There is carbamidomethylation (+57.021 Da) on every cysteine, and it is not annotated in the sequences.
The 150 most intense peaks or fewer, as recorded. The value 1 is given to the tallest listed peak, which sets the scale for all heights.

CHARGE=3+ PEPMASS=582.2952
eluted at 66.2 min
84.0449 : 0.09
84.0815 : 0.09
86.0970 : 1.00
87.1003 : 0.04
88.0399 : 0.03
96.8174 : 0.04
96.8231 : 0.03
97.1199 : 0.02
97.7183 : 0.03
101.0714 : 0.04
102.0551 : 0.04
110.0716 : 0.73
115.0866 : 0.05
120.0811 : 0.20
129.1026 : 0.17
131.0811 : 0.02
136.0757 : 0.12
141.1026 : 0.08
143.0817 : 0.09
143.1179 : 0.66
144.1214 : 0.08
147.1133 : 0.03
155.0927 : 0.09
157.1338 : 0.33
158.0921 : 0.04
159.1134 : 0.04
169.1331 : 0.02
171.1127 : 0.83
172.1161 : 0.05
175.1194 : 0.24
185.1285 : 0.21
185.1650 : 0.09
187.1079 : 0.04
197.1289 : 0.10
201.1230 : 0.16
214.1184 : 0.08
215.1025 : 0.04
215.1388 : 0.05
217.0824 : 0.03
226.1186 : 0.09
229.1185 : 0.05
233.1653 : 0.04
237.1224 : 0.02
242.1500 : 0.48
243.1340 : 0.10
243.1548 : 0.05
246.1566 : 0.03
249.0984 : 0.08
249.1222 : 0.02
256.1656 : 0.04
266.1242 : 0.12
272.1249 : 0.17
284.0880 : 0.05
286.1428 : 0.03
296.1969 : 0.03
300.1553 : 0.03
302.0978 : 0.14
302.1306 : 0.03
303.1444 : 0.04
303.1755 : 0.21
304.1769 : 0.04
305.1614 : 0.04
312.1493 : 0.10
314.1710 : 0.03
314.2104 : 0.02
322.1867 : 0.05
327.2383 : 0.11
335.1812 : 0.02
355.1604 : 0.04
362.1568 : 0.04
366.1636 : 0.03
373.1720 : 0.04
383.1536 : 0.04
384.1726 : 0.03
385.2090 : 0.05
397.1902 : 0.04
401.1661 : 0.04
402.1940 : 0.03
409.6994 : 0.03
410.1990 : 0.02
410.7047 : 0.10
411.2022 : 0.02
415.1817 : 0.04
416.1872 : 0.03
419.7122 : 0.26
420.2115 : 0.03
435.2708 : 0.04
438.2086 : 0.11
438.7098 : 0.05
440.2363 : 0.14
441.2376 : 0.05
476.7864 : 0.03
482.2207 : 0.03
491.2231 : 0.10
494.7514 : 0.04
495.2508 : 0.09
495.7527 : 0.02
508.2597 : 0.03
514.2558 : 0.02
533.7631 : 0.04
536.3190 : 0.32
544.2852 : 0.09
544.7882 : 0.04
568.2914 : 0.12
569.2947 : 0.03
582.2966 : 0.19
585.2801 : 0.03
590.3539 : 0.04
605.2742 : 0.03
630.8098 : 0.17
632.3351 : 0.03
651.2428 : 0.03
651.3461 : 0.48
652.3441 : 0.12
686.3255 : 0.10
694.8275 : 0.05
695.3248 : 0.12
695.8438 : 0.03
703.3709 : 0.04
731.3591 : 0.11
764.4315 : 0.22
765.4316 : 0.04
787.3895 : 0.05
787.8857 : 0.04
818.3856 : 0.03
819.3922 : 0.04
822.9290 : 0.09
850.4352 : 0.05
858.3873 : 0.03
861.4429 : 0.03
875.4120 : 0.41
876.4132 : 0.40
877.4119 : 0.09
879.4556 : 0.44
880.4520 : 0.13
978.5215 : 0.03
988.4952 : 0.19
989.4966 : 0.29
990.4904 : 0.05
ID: HQNKDGSVDIDTLFR
Posterior probability: 90%
Other candidates: none
Molecular formula: C74H117N23O26; Precursor error: +5.6 ppm; Explained intensity: 36%; Bonds covered: 11 of 14; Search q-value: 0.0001; Source protein: 5-methyltetrahydropteroyltriglutamate--homocysteine methyltransferase (metE, Q8X8L5); Protein's organism: Escherichia coli; Observed mass: 1743.864 Da; Residues the ladder does not order: H1-Q2, N3-K4, G6-S7
Interpreted peaks: y1 at 175.1194 | y2 at 322.1867 | y3 at 435.2708 | y4 at 536.3190 | y5 at 651.3461 | y6 at 764.4315 | y7 at 879.4556 | y7^2 at 440.2363 | y8 at 978.5215 | b2 at 266.1242 | b4 at 508.2597 | b5^2 at 312.1493 | b7^2 at 384.1726 | b9^2 at 491.2231 | b11^2 at 605.2742 | y1-17 at 158.0921 | y2-18 at 304.1769 | y2-17 at 305.1614 | y7-18 at 861.4429 | y13-18^2 at 731.3591 | b2-17 at 249.0984 | b3-18 at 362.1568 | b5-18^2 at 303.1444 | b9-18^2 at 482.2207 | imm. Q-17 at 84.0449 | imm. K-17 at 84.0815 | imm. L/I at 86.0970 | imm. D at 88.0399 | imm. Q at 101.0714 | imm. H at 110.0716 | imm. F at 120.0811 | imm. L/I 13C at 87.1003 | y5 13C at 652.3441 | y6 13C at 765.4316 | y7 13C at 880.4520
Likely interfering peptide: VAALEGDVLGSYQHGAR/3 at m/z 581.63, with b2 at 171.1127 | b3 at 242.1500 | y2 at 246.1566 | y3 at 303.1755 | y5 at 568.2914 | y7 at 818.3856 | y8 at 875.4120 | y9 at 988.4952

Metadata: Species of origin: Escherichia coli. Benchmark for protein-based stable isotope probing (Protein-SIP) algorithms. Escherichia coli was grown to near-complete labeling on M9 glucose in which 1% or 10% of the glucose was single-carbon (13C2) or fully labeled (13C1-6) 13C glucose, in triplicate cultures. Labeled cells were then mixed with unlabeled cells at fixed ratios (50% to 99% unlabeled) to test quantification of partial labeling. Experimental condition: strain: K-12; material: cell pellet; medium: M9 minimal medium with glucose. Digested with trypsin. Instrument and fragmentation method: Q Exactive Plus, HCD.